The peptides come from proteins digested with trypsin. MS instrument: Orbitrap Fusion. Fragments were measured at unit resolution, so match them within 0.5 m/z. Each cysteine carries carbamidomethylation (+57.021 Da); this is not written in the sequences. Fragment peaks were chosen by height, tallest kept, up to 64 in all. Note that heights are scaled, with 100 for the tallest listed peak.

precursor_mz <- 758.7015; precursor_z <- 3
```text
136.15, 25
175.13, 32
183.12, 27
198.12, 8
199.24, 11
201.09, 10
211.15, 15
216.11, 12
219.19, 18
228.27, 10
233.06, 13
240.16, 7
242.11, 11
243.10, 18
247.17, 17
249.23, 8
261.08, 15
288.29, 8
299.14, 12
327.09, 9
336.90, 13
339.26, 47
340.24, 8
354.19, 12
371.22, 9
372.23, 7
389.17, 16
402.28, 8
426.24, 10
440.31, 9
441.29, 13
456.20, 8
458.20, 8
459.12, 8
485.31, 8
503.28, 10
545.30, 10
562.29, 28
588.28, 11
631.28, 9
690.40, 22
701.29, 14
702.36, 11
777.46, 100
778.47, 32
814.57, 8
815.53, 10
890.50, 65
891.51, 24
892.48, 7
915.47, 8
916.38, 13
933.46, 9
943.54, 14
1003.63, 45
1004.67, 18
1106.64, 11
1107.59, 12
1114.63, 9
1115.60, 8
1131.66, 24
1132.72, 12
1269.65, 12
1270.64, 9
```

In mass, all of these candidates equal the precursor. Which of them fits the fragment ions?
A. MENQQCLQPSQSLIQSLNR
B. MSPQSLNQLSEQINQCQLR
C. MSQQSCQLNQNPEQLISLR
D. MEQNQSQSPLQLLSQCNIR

The answer is MEQNQSQSPLQLLSQCNIR, option D.

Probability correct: 99%
Ion assignments:
m/z 777.46: y6
m/z 890.50: y7
m/z 1003.63: y8
m/z 175.13: y1
m/z 778.47: y6 M+1
m/z 562.29: y4
m/z 1131.66: y9
m/z 891.51: y7 M+1
m/z 690.40: y5
m/z 1004.67: y8 M+1
m/z 243.10: b2-H2O
m/z 389.17: b3
m/z 261.08: b2
m/z 943.54: y16++
m/z 701.29: b6-NH3
m/z 916.38: b8-NH3
m/z 233.06: a2
m/z 1132.72: y9 M+1
m/z 545.30: y4-NH3
m/z 503.28: b4
m/z 1114.63: y9-NH3
m/z 371.22: b3-H2O
m/z 933.46: b8
m/z 631.28: b5
m/z 915.47: b8-H2O
m/z 402.28: y3
m/z 1115.60: y9-NH3 M+1
m/z 485.31: b4-H2O
m/z 288.29: y2